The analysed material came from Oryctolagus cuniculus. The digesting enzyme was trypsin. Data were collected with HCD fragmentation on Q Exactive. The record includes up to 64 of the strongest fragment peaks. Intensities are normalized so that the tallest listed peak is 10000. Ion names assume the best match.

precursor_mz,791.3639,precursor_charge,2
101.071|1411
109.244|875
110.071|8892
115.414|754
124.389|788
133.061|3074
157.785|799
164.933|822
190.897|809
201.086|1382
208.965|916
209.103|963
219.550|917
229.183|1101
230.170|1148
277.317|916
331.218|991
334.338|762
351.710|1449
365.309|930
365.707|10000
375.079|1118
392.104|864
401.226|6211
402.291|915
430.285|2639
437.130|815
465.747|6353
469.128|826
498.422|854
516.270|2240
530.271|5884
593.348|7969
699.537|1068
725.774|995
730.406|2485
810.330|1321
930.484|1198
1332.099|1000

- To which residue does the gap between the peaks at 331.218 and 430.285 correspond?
  They sit 99.067 apart, and that matches valine (V) (residue mass 99.068).

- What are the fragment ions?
  133.061 = y1 | 331.218 = b1 | 430.285 = b2 | 593.348 = b3 | 730.406 = b4 | 401.226 = b5++ | 930.484 = b6 | 465.747 = b6++ | 530.271 = b7++ | 392.104 = y3-H2O | 402.291 = a2 | 201.086 = internal-AE | 209.103 = internal-HA | 101.071 = imm Q | 110.071 = imm H | 230.170 = tag ion

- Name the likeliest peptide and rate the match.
  (+229.16)-TVYHAEEIQC(+45.99)N
Match confidence: very high

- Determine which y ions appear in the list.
  y1.

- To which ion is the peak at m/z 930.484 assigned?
  The ion b6 gives the peak at m/z 930.484; it corresponds to the first 6 residues (TVYHAE), charge 1+.

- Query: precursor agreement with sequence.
  The m/z calculates to 791.3656, so the error is -2.1 ppm.